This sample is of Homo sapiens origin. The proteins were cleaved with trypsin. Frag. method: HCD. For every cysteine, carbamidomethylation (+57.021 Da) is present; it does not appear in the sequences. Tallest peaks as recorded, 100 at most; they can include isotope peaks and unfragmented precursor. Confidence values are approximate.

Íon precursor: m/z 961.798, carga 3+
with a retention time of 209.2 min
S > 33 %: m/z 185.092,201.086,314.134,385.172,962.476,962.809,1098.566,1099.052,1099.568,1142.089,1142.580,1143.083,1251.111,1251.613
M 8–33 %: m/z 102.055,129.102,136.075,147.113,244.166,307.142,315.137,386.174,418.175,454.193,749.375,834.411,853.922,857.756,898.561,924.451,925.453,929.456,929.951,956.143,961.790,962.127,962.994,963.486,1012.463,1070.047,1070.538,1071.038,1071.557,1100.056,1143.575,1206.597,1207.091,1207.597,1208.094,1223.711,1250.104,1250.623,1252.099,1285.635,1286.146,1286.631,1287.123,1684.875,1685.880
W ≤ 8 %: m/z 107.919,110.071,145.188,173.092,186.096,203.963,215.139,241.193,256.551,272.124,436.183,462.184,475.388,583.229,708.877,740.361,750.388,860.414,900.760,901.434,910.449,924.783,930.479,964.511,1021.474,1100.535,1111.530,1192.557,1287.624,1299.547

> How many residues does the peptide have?
Length: 26 residues.

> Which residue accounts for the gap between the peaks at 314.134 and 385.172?
A residue mass of 71.037, that of alanine (A), matches the observed gap of 71.038.

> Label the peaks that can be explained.
* 147.113 = y1
* 307.142 = y2
* 436.183 = y3
* 749.375 = y6
* 929.456 = y15++
* 1070.047 = y18++
* 1098.566 = y19++
* 1142.089 = y20++
* 1206.597 = y21++
* 1250.104 = y22++
* 1285.635 = y23++
* 185.092 = b2
* 314.134 = b3
* 385.172 = b4
* 1111.530 = b21++
* 129.102 = y1-H2O
* 418.175 = y3-H2O
* 454.193 = b5-H2O
* 583.229 = b6-H2O
* 956.143 = precursor-NH3+++
* 173.092 = internal AE-CO
* 201.086 = internal AE
* 272.124 = internal AEA
* 102.055 = imm. E
* 110.071 = imm. H
* 186.096 = b2 13C
* 315.137 = b3 13C
* 386.174 = b4 13C
* 929.951 = y15++ 13C
* 1207.091 = y21++ 13C
* 1207.597 = y21++ 13C2
* 1208.094 = y21++ 13C3
* 1286.146 = y23++ 13C

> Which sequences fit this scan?
(+42.01)-AAEASESGPALHELMREAEISLLECK
Reliability: confident, 99%

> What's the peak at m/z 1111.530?
m/z 1111.530 is due to b21++, that is, the first 21 residues (AAEASESGPALHELMREAEIS), charge 2+.

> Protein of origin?
E3 ubiquitin-protein ligase NHLRC1 (NHLRC1, Q6VVB1), residues 2 to 27.

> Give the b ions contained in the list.
b2, b3, b4 and b21.